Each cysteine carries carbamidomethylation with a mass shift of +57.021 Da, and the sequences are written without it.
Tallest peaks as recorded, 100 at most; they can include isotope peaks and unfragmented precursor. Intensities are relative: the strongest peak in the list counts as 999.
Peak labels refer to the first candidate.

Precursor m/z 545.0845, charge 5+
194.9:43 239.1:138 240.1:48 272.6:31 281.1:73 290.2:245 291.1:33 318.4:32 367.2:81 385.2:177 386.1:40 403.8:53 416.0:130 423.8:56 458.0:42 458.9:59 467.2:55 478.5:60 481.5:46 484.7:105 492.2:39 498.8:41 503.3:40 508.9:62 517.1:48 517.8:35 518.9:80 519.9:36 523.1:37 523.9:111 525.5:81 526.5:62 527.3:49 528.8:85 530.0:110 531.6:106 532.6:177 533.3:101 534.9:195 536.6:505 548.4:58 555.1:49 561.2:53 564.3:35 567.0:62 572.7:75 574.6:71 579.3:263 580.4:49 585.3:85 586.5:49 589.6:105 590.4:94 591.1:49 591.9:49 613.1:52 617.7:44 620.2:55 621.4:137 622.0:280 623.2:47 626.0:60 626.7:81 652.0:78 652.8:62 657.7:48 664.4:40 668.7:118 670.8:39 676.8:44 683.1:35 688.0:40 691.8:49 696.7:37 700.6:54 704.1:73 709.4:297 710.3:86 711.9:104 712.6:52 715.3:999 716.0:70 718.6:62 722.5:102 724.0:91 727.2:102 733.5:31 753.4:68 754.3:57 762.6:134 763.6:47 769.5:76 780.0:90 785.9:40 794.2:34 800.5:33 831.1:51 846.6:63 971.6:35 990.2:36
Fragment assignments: 416.0 [y4], 385.2 [y7++], 668.7 [y12++], 711.9 [y13++], 762.6 [y14++], 239.1 [b2], 367.2 [b3], 579.3 [b5], 290.2 [b5++], 733.5 [b7], 531.6 [b10++], 715.3 [y20+++ or b7-H2O], 580.4 [b5 iso1]
Putative peptide: THKPDPGLSQHTSSRPPEPQKGPSR [very high, 99%]
Precursor error: +4.3 ppm
Share of listed intensity explained: 29%
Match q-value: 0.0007

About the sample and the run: Sample origin: Canis lupus familiaris. Sample details: strain: MDCK; material: extracellular vesicles from conditioned medium; medium: MEM with 5% exosome-depleted FBS; extract: ultracentrifugation pellet, tryptic digest. enzyme=trypsin. The instrument in this experiment was LTQ Orbitrap Elite. Low-resolution MS/MS; allow 0.5 m/z on fragment masses.